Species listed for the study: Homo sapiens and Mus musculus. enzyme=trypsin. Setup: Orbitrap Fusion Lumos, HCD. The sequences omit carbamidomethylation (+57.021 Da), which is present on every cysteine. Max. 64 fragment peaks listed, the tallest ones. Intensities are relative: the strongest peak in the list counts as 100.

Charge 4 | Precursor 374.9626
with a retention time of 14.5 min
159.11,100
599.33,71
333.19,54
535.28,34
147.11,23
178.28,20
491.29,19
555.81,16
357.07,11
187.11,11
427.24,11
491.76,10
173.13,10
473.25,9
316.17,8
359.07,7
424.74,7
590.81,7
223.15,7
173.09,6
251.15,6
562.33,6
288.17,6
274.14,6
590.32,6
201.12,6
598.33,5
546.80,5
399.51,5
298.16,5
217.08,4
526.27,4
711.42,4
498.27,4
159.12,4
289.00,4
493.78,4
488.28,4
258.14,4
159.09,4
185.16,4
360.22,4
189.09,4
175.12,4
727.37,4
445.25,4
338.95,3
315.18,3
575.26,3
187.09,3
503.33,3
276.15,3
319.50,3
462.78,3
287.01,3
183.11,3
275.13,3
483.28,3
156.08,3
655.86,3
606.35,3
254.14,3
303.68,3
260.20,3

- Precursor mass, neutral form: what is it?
  1495.821 Da; that is (m/z − 1.00728) times 4.

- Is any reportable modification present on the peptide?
  No, nothing to report.

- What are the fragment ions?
  147.11,y1
503.33,y4
462.78,y7++
491.29,y8++
555.81,y9++
599.33,y10++
655.86,y11++
187.11,b2
546.80,y9-H2O++
590.32,y10-H2O++
590.81,y10-NH3++
159.11,a2
173.13,internal-LS-CO
183.11,internal-LS-H2O
189.09,internal-SE-CO
201.12,internal-LS
217.08,internal-SE

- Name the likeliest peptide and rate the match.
  SVLSEGHQRTVRK
Est. probability: 99%
Lower-ranked matches: -

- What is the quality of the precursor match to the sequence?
  Expected m/z 374.9628; deviation -0.4 ppm.

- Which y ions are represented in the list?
  y1, y4, y7, y8, y9, y10 and y11.